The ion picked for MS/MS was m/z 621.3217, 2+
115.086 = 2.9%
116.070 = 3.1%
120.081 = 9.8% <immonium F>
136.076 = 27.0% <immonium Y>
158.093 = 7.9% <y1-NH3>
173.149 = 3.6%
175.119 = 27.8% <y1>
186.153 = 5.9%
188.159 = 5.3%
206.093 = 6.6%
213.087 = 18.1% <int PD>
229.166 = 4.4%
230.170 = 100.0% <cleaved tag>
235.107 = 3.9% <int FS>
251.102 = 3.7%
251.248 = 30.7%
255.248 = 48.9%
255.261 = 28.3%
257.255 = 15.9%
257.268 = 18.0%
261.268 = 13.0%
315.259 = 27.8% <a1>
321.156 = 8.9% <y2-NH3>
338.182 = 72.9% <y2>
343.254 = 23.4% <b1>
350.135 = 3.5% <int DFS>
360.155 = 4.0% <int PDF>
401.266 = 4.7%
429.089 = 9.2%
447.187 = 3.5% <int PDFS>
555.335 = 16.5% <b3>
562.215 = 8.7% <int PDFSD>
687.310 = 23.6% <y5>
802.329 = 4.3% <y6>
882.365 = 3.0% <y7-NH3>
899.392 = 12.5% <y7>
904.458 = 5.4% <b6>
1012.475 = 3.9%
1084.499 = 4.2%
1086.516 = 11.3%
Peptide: (+229.16)-IPDFSDYR (0.99)
Modifications: a TMT 6/10/11-plex tag on the N-terminus; Chemical formula: C54[13C]4H85N12[15N]O17; Mass error: -0.2 ppm; Share of listed intensity explained: 65%; Bond coverage: 5 of 7; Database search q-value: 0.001; Organism: Cyprinodon variegatus; Measured neutral mass: 1240.629 Da

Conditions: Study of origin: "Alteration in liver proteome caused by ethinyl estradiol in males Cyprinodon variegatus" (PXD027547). The specimen is from Cyprinodon variegatus. Experimental condition: run type: fraction series; material: liver; sex: male; TMT mix: 5 ethinyl estradiol 100 ng/L pools and 5 solvent control (DMSO) pools; time: 7 days exposure. Proteins were digested with trypsin. Acquisition was done on LTQ Orbitrap Elite.